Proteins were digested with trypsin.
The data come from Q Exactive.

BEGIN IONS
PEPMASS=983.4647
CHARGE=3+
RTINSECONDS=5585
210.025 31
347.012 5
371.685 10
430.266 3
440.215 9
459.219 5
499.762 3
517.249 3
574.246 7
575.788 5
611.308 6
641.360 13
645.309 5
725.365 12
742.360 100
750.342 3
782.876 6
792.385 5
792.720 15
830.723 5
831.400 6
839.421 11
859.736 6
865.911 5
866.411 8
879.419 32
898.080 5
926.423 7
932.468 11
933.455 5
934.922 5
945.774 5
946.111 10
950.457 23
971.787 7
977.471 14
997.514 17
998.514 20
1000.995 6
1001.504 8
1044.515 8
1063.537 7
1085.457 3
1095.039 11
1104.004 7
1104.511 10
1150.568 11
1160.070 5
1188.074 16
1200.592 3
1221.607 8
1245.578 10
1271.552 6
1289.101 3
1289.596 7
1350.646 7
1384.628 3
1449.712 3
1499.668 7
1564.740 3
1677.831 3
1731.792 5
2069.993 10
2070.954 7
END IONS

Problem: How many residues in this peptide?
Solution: Residue count: 30.

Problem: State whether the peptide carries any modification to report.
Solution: Yes, it bears deamidation on N6.

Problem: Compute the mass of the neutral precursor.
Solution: Computed: 2947.372 Da. Method: (m/z − 1.00728) × 3.

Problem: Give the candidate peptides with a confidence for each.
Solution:
1) LGSNSN(+0.98)GETSHSVIDVEASLAHPQGGGGNR | 0.99

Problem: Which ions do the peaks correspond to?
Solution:
- 742.36: y8
- 879.42: y9
- 950.46: y10
- 1188.07: y24++
- 977.47: prec-H2O+++
- 725.37: y15++
- 839.42: y17++
- 1095.04: y22++
- 932.47: y19++
- 1150.57: y12
- 2069.99: b21
- 1104.51: b22++ iso1
- 1245.58: y25++
- 946.11: y29+++ iso1
- 371.69: y8++
- 440.22: y9++
- 1001.50: y20++ iso1
- 1221.61: y13
- 1044.52: y21++
- 1063.54: y11
- 1499.67: b15
- 1289.60: y26++ iso1
- 1350.65: y14
- 1104.00: b22++
- 574.25: b6
- 782.88: y16++
- 611.31: y13++
- 1271.55: b13
- 1001.00: y20++
- 459.22: b5
- 934.92: b19-NH3++
- 575.79: y12++
- 945.77: y29+++
- 645.31: y7
- 1085.46: b11
- 1289.10: y26++
- 1384.63: b14
- 1677.83: y17
- 750.34: b15++
- 517.25: y6
- 1564.74: y16
- 1449.71: y15